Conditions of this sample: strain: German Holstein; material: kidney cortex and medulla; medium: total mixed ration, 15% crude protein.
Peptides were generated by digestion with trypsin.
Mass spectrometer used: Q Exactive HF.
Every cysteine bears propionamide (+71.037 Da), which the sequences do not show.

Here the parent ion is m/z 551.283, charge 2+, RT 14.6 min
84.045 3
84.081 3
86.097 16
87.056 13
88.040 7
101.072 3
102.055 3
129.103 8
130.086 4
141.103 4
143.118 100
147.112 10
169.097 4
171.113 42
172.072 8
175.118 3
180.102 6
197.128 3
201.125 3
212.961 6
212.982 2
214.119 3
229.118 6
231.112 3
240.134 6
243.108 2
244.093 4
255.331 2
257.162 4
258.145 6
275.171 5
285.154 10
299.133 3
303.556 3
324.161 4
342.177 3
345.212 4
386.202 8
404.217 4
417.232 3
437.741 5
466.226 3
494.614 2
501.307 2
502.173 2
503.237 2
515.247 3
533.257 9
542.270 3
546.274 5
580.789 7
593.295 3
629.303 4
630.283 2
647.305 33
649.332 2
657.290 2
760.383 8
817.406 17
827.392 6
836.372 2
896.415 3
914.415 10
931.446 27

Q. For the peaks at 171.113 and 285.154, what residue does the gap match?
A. The gap comes to 114.041. The residue that fits is asparagine (N), residue mass 114.043.

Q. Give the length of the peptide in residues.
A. It has 10 residues.

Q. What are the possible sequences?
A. AVNGLNEEQK (confidence 99%)

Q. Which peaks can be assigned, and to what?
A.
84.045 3 Imm-E-H2O
84.081 3 Imm-K-NH3
86.097 16 Imm-L/I
87.056 13 Imm-N
88.040 7 unassigned
101.072 3 Imm-Q
102.055 3 Imm-E
129.103 8 y1-H2O
130.086 4 y1-NH3
141.103 4 unassigned
143.118 100 a2
147.112 10 y1
169.097 4 unassigned
171.113 42 b2
172.072 8 internal NG
175.118 3 unassigned
180.102 6 unassigned
197.128 3 unassigned
201.125 3 unassigned
212.961 6 unassigned
212.982 2 unassigned
214.119 3 internal VN
229.118 6 unassigned
231.112 3 unassigned
240.134 6 unassigned
243.108 2 unassigned
244.093 4 internal NE
255.331 2 unassigned
257.162 4 a3
258.145 6 y2-NH3
275.171 5 y2
285.154 10 b3
299.133 3 unassigned
303.556 3 unassigned
324.161 4 unassigned
342.177 3 b4
345.212 4 unassigned
386.202 8 y3-H2O
404.217 4 y3
417.232 3 unassigned
437.741 5 unassigned
466.226 3 y8(2+)
494.614 2 unassigned
501.307 2 unassigned
502.173 2 unassigned
503.237 2 unassigned
515.247 3 y4-H2O
533.257 9 y4
542.270 3 prec-H2O(2+)
546.274 5 unassigned
580.789 7 unassigned
593.295 3 unassigned
629.303 4 unassigned
630.283 2 unassigned
647.305 33 y5
649.332 2 unassigned
657.290 2 unassigned
760.383 8 y6
817.406 17 y7
827.392 6 b8
836.372 2 unassigned
896.415 3 unassigned
914.415 10 y8-NH3
931.446 27 y8

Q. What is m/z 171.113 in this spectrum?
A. The ion b2 accounts for m/z 171.113: the first 2 residues (AV), charge 1+.

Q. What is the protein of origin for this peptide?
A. Isovaleryl-CoA dehydrogenase, mitochondrial (IVD, Q3SZI8), residues 41 to 50.